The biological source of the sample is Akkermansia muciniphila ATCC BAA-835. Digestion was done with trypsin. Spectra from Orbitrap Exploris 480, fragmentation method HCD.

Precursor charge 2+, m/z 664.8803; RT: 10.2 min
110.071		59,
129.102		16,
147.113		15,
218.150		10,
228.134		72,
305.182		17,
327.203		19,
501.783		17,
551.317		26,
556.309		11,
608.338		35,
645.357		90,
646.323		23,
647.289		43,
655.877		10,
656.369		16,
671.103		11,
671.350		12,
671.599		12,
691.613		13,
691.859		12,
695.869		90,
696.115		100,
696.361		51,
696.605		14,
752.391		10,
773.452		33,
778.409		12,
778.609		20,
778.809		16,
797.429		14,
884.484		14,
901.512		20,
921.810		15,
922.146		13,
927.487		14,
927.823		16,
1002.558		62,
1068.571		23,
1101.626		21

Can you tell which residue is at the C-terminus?
K, lysine.

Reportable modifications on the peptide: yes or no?
No.

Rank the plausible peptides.
INVTQKPSGVSAK 99%

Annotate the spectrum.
[(147.113, "y1"), (218.150, "y2"), (305.182, "y3"), (645.357, "y7"), (773.452, "y8"), (901.512, "y9"), (1002.558, "y10"), (501.783, "y10(2+)"), (1101.626, "y11"), (551.317, "y11(2+)"), (608.338, "y12(2+)"), (228.134, "b2"), (327.203, "b3"), (556.309, "b5"), (129.102, "y1-H2O"), (884.484, "y9-NH3"), (655.877, "precursor-H2O(2+)"), (656.369, "precursor-NH3(2+)")]